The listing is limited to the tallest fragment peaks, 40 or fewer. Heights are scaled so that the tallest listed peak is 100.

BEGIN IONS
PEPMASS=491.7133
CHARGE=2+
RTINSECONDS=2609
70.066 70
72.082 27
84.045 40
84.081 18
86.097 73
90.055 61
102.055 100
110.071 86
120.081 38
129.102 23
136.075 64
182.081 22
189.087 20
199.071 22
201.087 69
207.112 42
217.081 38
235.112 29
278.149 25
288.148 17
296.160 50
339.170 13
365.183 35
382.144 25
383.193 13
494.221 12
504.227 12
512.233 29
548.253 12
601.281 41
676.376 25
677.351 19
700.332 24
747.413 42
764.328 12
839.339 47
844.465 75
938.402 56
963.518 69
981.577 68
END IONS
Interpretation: AYM[Oxidation]PPTSEA
Match confidence: high
Molecular formula: C42H63N9O16S
Calculated mass: 981.4113 Da
Intensity explained: 45%
Bond coverage: 5 of 8
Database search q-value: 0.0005
Protein match: Tapasin (TAPBP, O15533)
Position in protein: 183-191
Organism: Homo sapiens
Observed mass: 981.412 Da
Residues the ladder does not order: A1-Y2, P5-S7
Assigned peaks:
y1: 90.055
y5: 504.227
y6: 601.281
b2: 235.112
b3: 382.144
b7: 764.328
y2-H2O: 201.087
b7-CH4SO: 700.332
a2: 207.112
internal PPT-H2O: 278.149
internal PPT: 296.160
internal PPTS: 383.193
internal PPTSE: 512.233
immonium P: 70.066
immonium E-H2O: 84.045
immonium E: 102.055
immonium Y: 136.075

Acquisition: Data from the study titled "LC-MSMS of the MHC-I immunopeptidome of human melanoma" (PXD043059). Derived from Homo sapiens. Digestion enzyme: none used. The mass spectrometer was orbitrap.